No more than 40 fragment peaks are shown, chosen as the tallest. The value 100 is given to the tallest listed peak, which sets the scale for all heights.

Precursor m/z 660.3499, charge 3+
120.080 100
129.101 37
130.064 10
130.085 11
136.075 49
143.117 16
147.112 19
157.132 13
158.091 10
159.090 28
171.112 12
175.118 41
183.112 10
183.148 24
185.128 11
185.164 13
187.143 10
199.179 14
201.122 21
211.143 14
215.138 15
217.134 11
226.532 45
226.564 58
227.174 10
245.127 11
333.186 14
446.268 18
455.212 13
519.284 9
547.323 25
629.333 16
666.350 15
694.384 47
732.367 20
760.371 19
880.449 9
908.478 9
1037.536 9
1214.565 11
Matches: {"DKPFLMPIEDVFTITGR": "99%"}
Calculated monoisotopic mass: 1978.0234 Da | Error: +2.3 ppm | Share of listed intensity explained: 32% | Backbone bonds with an ion: 6 of 16 | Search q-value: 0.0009 | Residues the ladder does not order: D1-M6, P7-E9, D10-V11, F12-T13, T15-G16
Peak identities: imm F 120.080, y1-NH3 158.091, y1 175.118, y3 333.186, y4 446.268, internal-PIED 455.212, y6 694.384, b6 732.367, y8 908.478

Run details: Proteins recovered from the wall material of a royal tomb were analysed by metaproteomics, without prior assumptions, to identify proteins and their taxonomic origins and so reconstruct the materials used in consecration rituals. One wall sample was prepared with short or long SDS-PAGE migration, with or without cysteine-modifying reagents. Conditions of this sample: material: tomb wall material. Proteins were digested with trypsin. The peptide ions were fragmented by HCD; the mass spectrometer was Orbitrap Exploris 480.